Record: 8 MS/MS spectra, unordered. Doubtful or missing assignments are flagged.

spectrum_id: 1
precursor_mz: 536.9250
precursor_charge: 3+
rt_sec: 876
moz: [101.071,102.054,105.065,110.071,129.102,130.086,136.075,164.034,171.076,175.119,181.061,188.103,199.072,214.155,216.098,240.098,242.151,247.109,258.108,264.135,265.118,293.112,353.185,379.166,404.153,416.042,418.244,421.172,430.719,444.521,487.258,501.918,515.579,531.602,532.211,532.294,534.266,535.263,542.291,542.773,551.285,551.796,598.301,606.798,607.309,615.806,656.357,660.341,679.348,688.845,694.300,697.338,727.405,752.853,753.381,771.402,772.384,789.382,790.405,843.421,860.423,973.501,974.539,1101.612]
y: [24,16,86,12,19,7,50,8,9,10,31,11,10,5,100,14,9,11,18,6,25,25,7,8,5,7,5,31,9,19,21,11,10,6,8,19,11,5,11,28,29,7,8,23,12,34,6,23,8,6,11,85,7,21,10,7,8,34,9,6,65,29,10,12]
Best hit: SQYEQLAEQNRKD [0.99]
Modifications: none; Molecular formula: C66H105N21O26; Cleavages seen: 9 of 12; Neutral mass: 1607.753 Da
Fragment ions: 418.244: y3, 532.294: y4, 660.341: y5, 789.382: y6, 860.423: y7, 430.719: y7^2, 973.501: y8, 487.258: y8^2, 551.285: y9^2, 615.806: y10^2, 697.338: y11^2, 216.098: b2, 379.166: b3, 542.773: y9-17^2, 606.798: y10-18^2, 752.853: y12-17^2, 199.072: b2-17, 188.103: a2, 214.155: int(QL-28), 240.098: int(EQ-18), 242.151: int(QL), 258.108: int(EQ), 265.118: int(YE-28), 293.112: int(YE), 421.172: int(QYE), 101.071: imm. Q, 102.054: imm. E, 136.075: imm. Y

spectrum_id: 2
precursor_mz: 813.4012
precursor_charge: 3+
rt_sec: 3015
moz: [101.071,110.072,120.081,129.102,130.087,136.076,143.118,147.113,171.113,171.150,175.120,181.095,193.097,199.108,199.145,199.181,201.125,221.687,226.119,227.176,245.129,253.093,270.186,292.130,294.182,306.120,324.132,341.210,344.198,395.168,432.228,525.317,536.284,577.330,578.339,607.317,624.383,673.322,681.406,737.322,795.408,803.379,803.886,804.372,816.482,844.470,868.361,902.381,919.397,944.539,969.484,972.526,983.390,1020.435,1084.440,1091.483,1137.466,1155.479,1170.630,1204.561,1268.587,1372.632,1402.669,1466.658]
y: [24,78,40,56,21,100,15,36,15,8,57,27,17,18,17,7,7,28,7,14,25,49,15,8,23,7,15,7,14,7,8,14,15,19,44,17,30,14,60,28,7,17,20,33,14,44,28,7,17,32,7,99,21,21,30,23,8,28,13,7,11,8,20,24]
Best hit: RIPSAVGYQPTLATDMGTM(+15.99)QER [0.95]
Modifications: oxidation on M19; Molecular formula: C102H168N30O35S2; Cleavages seen: 13 of 21; Neutral mass: 2437.182 Da
Fragment ions: 175.120: y1, 432.228: y3, 737.322: y6, 868.361: y7, 983.390: y8, 1084.440: y9, 1155.479: y10, 1466.658: y13, 525.317: b5, 624.383: b6, 681.406: b7, 341.210: b7^2, 844.470: b8, 972.526: b9, 1170.630: b11, 804.372: y7-64, 919.397: y8-64, 1091.483: y10-64, 1137.466: y10-18, 1204.561: y11-64, 1402.669: y13-64, 944.539: a9, 101.071: imm. Q, 136.076: imm. Y
Probably co-isolated: HDAATC(+57.02)FVDAGNAFK/2 at m/z 812.37, with 147.113: y1, 253.093: b2, 294.182: y2, 324.132: b3, 395.168: b4, 536.284: y5, 607.317: y6, 902.381: b8

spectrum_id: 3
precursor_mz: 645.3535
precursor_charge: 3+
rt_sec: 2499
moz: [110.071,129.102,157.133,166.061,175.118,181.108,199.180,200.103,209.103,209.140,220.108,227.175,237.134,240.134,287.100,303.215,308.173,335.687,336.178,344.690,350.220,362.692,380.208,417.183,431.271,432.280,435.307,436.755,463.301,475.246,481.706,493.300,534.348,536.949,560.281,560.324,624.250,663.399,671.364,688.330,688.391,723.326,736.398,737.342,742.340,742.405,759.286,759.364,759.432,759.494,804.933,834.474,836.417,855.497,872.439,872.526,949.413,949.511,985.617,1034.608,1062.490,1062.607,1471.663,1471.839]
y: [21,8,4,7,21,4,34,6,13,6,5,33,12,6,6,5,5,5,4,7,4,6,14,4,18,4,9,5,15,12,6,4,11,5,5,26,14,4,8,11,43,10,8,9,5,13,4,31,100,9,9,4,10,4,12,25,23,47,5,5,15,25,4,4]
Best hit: ILVHAENGDLIAQEQKR [0.99]
Modifications: none; Molecular formula: C83H140N26O27; Cleavages seen: 11 of 16; Neutral mass: 1933.039 Da
Fragment ions: 175.118: y1, 303.215: y2, 431.271: y3, 560.324: y4, 344.690: y5^2, 380.208: y6^2, 436.755: y7^2, 493.300: y8^2, 227.175: b2, 463.301: b4, 534.348: b5, 475.246: b9^2, 335.687: y5-18^2, 336.178: y5-17^2, 199.180: a2, 435.307: a4, 287.100: int(NGD), 308.173: int(VHA), 350.220: int(LVH), 110.071: imm. H

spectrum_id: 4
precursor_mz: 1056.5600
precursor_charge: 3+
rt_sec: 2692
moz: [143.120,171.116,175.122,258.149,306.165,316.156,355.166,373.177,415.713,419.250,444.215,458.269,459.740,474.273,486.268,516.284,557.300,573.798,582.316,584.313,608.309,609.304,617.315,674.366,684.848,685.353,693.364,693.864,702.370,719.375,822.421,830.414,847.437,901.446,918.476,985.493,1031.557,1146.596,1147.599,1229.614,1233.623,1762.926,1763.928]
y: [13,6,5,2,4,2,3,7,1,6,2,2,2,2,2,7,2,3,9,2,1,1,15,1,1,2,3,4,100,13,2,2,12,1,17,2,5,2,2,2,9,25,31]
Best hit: (+43.01)-EDIIQLKPDVVITEKGISDLAQHYLMR [0.90]
Modifications: carbamylation on the N-terminus; Molecular formula: C140H231N37O44S; Cleavages seen: 11 of 26; Neutral mass: 3166.658 Da
Fragment ions: 175.122: y1, 306.165: y2, 419.250: y3, 582.316: y4, 719.375: y5, 847.437: y6, 918.476: y7, 459.740: y7^2, 1031.557: y8, 516.284: y8^2, 1146.596: y9, 573.798: y9^2, 1233.623: y10, 617.315: y10^2, 702.370: y12^2, 830.414: y6-17, 415.713: y6-17^2, 901.446: y7-17, 608.309: y10-18^2, 693.364: y12-18^2, 822.421: y14-17^2, 373.177: a3, 143.120: int(GI-28), 171.116: int(GI), 258.149: int(EK), 316.156: int(ISD), 693.864: y12-18^2 M+1, 1147.599: y9 M+1

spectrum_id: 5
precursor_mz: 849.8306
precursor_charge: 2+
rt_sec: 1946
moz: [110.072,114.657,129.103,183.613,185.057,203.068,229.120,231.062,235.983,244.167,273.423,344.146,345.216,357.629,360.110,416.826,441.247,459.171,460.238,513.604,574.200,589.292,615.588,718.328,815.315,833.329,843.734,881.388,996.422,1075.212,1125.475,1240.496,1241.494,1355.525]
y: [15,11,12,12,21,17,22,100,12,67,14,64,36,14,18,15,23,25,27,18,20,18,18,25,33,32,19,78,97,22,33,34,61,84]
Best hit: DDLDDEDYEEDTPK [0.99]
Modifications: none; Molecular formula: C69H99N15O35; Cleavages seen: 11 of 13; Neutral mass: 1697.647 Da
Fragment ions: 244.167: y2, 345.216: y3, 460.238: y4, 589.292: y5, 718.328: y6, 881.388: y7, 996.422: y8, 1125.475: y9, 1240.496: y10, 1355.525: y11, 231.062: b2, 344.146: b3, 459.171: b4, 574.200: b5, 129.103: y1-18, 203.068: a2, 229.120: int(DL)

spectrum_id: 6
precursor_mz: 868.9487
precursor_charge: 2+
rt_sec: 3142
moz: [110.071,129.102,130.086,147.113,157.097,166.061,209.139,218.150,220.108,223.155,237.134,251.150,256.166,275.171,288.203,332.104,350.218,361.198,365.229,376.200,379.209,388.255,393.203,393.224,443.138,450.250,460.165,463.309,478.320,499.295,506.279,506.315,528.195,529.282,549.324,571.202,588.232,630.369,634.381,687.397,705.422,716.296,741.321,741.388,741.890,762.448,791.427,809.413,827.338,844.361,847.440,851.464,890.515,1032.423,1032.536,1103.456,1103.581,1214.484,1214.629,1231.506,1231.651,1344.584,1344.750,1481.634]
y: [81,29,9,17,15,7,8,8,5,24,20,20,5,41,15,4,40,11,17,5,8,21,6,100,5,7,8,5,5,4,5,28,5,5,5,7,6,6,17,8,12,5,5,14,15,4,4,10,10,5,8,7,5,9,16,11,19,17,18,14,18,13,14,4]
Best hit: (+43.01)-IVHIQAGQC(+57.02)GNQIGAK [0.50]; or (+43.01)-IVHLQAGQC(+57.02)GNQIGAK [0.50]
These differ only by I and L, which have the same mass.
Neutral mass: 1735.883 Da
Fragment ions for the first candidate: 147.113: y1, 218.150: y2, 275.171: y3, 388.255: y4, 157.097: b1, 256.166: b2, 393.224: b3, 130.086: y1-17, 687.397: b6-18, 129.102: a1, 365.229: a3, 209.139: int(VH-28), 223.155: int(HI-28), 237.134: int(VH), 251.150: int(HI), 332.104: int(C(+57.02)GN), 350.218: int(VHI), 379.209: int(HIQ), 110.071: imm. H

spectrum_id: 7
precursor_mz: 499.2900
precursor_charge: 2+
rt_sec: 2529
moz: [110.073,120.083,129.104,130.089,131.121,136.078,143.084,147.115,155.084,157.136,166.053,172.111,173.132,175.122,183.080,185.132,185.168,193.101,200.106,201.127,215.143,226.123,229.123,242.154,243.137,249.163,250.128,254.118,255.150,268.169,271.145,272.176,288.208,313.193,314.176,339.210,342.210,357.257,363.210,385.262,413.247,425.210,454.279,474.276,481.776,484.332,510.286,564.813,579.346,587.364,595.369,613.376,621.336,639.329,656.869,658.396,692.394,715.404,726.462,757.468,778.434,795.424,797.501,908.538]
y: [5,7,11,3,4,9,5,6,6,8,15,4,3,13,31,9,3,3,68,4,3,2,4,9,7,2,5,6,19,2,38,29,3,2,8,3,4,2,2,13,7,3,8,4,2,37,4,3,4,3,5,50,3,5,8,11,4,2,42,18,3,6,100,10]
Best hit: AQALEVIPR at M+1 [0.90]
Modifications: none; Molecular formula: C44H77N13O13; Cleavages seen: 7 of 8; Neutral mass: 996.565 Da (M+1 peak)
Fragment ions: 175.122: y1, 272.176: y2, 385.262: y3, 484.332: y4, 613.376: y5, 726.462: y6, 797.501: y7, 200.106: b2, 271.145: b3, 255.150: y2-17, 595.369: y5-18, 908.538: y8-17, 454.279: y8-18^2, 183.080: b2-17, 254.118: b3-17, 172.111: a2, 157.136: int(AL-28), 185.132: int(AL), 201.127: int(EV-28), 215.143: int(LE-28), 229.123: int(EV), 243.137: int(LE), 313.193: int(QAL), 314.176: int(ALE), 342.210: int(LEV), 413.247: int(ALEV)

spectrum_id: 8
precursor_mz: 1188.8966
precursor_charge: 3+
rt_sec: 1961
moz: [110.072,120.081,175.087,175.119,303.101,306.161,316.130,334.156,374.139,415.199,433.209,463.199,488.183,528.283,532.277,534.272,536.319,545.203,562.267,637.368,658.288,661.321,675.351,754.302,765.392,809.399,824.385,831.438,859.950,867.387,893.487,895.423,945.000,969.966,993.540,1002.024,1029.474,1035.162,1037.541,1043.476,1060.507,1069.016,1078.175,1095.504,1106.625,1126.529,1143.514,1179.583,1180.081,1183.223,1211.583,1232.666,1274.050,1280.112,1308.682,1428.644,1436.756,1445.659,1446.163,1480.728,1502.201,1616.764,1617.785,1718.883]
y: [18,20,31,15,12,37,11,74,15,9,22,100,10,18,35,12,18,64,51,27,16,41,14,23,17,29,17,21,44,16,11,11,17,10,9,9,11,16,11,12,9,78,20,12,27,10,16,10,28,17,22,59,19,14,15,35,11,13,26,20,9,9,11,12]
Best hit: FWEVISDEHGIDPTGTYHGDSDLQLDRISVY [0.99]
Modifications: none; Molecular formula: C159H230N40O54; Cleavages seen: 15 of 30; Neutral mass: 3563.668 Da
Fragment ions: 637.368: y5, 993.540: y8, 1106.625: y9, 1308.682: y11, 1480.728: y13, 1617.785: y14, 809.399: y14^2, 969.966: y17^2, 1069.016: y19^2, 1126.529: y20^2, 1211.583: y22^2, 1280.112: y23^2, 1445.659: y26^2, 1502.201: y27^2, 334.156: b2, 463.199: b3, 562.267: b4, 675.351: b5, 1143.514: b9, 1428.644: b12, 1060.507: y19-17^2, 306.161: a2, 534.272: a4, 1183.223: precursor-17^3, 316.130: int(WE), 415.199: int(WEV), 528.283: int(WEVI), 110.072: imm. H, 120.081: imm. F, 1446.163: y26^2 M+1

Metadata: Sample from Homo sapiens. Tandem mass spectra were obtained by HCD.